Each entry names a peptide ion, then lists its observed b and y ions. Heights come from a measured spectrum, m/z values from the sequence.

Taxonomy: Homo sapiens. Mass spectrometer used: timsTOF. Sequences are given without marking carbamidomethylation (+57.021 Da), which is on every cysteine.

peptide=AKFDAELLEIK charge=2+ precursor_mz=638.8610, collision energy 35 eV
1. 260.197 : 523 <y2>
2. 347.208 : 131 <b3>
3. 389.239 : 405 <y3>
4. 502.324 : 314 <y4>
5. 615.408 : 327 <y5>
6. 662.314 : 438 <b6>
7. 744.450 : 150 <y6>
8. 775.398 : 65 <b7>
9. 815.487 : 255 <y7>
10. 888.483 : 935 <b8>
11. 930.514 : 248 <y8>
12. 1017.525 : 739 <b9>
13. 1077.583 : 1000 <y9>

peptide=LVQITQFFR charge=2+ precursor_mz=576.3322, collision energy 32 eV
1. 322.187 : 428 <y2>
2. 597.314 : 521 <y4>
3. 698.362 : 395 <y5>
4. 811.446 : 1000 <y6>
5. 939.505 : 454 <y7>
6. 1038.573 : 1000 <y8>

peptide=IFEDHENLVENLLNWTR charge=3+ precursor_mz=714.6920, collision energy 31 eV
1. 401.732 : 460 <y6(2+)>
2. 443.190 : 708 <b7(2+)>
3. 462.246 : 186 <y3>
4. 523.275 : 434 <y8(2+)>
5. 576.289 : 496 <y4>
6. 670.810 : 717 <b11(2+)>
7. 689.373 : 1000 <y5>
8. 727.352 : 425 <b12(2+)>
9. 771.331 : 195 <b6>
10. 802.457 : 89 <y6>
11. 819.423 : 611 <y13(2+)>
12. 885.374 : 867 <b7>
13. 916.500 : 823 <y7>
14. 941.458 : 664 <y15(2+)>
15. 984.479 : 239 <b16(2+)>
16. 998.458 : 398 <b8>
17. 1045.542 : 513 <y8>
18. 1097.526 : 327 <b9>
19. 1226.569 : 159 <b10>

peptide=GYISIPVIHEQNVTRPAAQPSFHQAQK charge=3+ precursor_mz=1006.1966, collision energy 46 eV
1. 334.176 : 136 <b3>
2. 421.208 : 544 <b4>
3. 474.267 : 673 <y4>
4. 534.292 : 633 <b5>
5. 730.413 : 381 <b7>
6. 833.445 : 660 <y15(2+)>
7. 942.479 : 340 <y8>
8. 954.495 : 633 <y17(2+)>
9. 980.556 : 320 <b9>
10. 1019.017 : 333 <y18(2+)>
11. 1070.538 : 1000 <y9>
12. 1087.546 : 259 <y19(2+)>
13. 1242.149 : 449 <y22(2+)>
14. 1298.691 : 374 <y23(2+)>

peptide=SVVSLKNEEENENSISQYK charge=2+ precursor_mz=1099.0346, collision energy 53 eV
1. 286.176 : 536 <b3>
2. 310.176 : 673 <y2>
3. 438.235 : 682 <y3>
4. 525.267 : 827 <y4>
5. 614.387 : 1000 <b6>
6. 638.351 : 427 <y5>
7. 728.430 : 563 <b7>
8. 839.426 : 518 <y7>
9. 857.473 : 209 <b8>
10. 968.468 : 391 <y8>
11. 986.515 : 655 <b9>
12. 1082.511 : 300 <y9>
13. 1115.558 : 236 <b10>
14. 1672.802 : 255 <b15>

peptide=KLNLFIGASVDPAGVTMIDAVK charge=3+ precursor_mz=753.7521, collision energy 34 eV
1. 545.329 : 673 <y5>
2. 551.302 : 442 <y11(2+)>
3. 579.830 : 731 <b11(2+)>
4. 608.816 : 721 <y12(2+)>
5. 616.382 : 192 <b5>
6. 628.356 : 577 <b12(2+)>
7. 676.370 : 760 <y6>
8. 692.385 : 942 <b14(2+)>
9. 729.466 : 500 <b6>
10. 737.385 : 529 <y15(2+)>
11. 777.417 : 548 <y7>
12. 786.487 : 875 <b7>
13. 857.524 : 414 <b8>
14. 876.486 : 885 <y8>
15. 933.507 : 346 <y9>
16. 944.556 : 433 <b9>
17. 1004.544 : 481 <y10>
18. 1101.597 : 1000 <y11>
19. 1158.652 : 539 <b11>
20. 1216.624 : 260 <y12>
21. 1315.693 : 87 <y13>

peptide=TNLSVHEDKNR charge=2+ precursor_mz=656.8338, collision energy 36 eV
1. 216.098 : 316 <b2>
2. 329.182 : 291 <b3>
3. 416.214 : 298 <b4>
4. 417.257 : 764 <y3>
5. 515.282 : 36 <b5>
6. 532.284 : 764 <y4>
7. 652.341 : 204 <b6>
8. 661.326 : 447 <y5>
9. 781.384 : 33 <b7>
10. 798.385 : 1000 <y6>
11. 896.411 : 385 <b8>
12. 897.454 : 418 <y7>
13. 984.486 : 353 <y8>
14. 1097.570 : 171 <y9>